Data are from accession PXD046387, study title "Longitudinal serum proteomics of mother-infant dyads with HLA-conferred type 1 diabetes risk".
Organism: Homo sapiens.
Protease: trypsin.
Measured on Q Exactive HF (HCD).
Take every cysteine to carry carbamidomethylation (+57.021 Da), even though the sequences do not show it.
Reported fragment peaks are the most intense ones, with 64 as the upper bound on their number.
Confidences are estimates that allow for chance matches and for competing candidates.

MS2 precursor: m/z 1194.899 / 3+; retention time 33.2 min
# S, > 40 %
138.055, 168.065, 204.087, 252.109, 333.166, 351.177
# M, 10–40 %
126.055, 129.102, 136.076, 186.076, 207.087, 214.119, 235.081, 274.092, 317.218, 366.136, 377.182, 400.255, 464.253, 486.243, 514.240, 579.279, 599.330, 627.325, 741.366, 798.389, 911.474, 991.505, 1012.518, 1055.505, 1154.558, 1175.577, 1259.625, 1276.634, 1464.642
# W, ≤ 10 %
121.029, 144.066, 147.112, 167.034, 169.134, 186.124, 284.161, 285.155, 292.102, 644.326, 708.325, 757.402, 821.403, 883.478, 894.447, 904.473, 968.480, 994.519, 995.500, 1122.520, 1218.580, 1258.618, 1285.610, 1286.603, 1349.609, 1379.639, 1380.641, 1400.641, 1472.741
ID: HNVYINGITYTPVSSTNEKDMYSFLEDM[Oxidation]GLK
Posterior probability: 0.99
Other candidates: n/a
Modified residues: oxidation on M28
Elemental formula: C158H240N38O53S2
Theoretical neutral mass: 3581.6694 Da
Backbone bonds with an ion: 22 of 30
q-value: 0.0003
Protein match: Alpha-2-macroglobulin (A2M, P01023)
Location: 646-676
Protein's organism: Homo sapiens
Precursor neutral mass: 3581.675 Da
Order not fixed by the main ion series: H1-N2, P12-V13, S14-K19, G29-L30
Fragment matches:
147.112  y(1)+
317.218  y(3)+
464.253  y(4)+
579.279  y(5)+
708.325  y(6)+
821.403  y(7)+
968.480  y(8)+
1055.505  y(9)+
1218.580  y(10)+
1349.609  y(11)+
1464.642  y(12)+
252.109  b(2)+
351.177  b(3)+
514.240  b(4)+
627.325  b(5)+
741.366  b(6)+
798.389  b(7)+
911.474  b(8)+
1012.518  b(9)+
1175.577  b(10)+
1276.634  b(11)+
1472.741  b(13)+
129.102  y(1)-H2O+
400.255  y(4)-CH4SO+
644.326  y(6)-CH4SO+
904.473  y(8)-CH4SO+
991.505  y(9)-CH4SO+
1285.610  y(11)-CH4SO+
1400.641  y(12)-CH4SO+
235.081  b(2)-NH3+
333.166  b(3)-H2O+
894.447  b(8)-NH3+
995.500  b(9)-NH3+
1258.618  b(11)-H2O+
486.243  a(4)+
599.330  a(5)+
883.478  a(8)+
186.124  int(NV-CO)
214.119  int(NV)
284.161  int(PVS)
285.155  int(ING)
377.182  int(NVY)
136.076  immonium Y
1259.625  b(11)-H2O+ iso1
1286.603  y(11)-CH4SO+ iso1